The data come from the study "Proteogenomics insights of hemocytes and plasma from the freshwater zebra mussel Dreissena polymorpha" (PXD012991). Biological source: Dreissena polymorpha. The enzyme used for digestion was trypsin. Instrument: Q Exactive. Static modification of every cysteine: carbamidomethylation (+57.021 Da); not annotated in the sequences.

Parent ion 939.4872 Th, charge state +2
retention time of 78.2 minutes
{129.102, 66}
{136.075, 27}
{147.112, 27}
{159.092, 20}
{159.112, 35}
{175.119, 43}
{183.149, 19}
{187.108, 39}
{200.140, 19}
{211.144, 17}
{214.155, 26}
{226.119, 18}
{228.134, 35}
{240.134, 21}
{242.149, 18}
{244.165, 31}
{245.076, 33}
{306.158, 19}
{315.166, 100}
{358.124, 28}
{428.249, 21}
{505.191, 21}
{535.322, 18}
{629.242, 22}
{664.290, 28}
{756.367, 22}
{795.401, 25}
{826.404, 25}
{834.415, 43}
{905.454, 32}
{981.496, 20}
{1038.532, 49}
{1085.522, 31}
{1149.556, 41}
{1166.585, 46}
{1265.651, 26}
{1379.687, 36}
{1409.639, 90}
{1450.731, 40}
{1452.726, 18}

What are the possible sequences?
SVQIANVQGSVMEQFLK
Estimated confidence: strong

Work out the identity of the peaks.
129.102: y1-H2O, 147.112: y1, 159.112: a2, 187.108: b2, 200.140: internal VQ-CO, 214.155: internal QI-CO, 228.134: internal VQ, 242.149: internal QI, 315.166: b3, 428.249: b4, 535.322: y4, 795.401: y6, 981.496: y8, 1038.532: y9, 1149.556: y10-NH3, 1166.585: y10, 1265.651: y11, 1379.687: y12, 1450.731: y13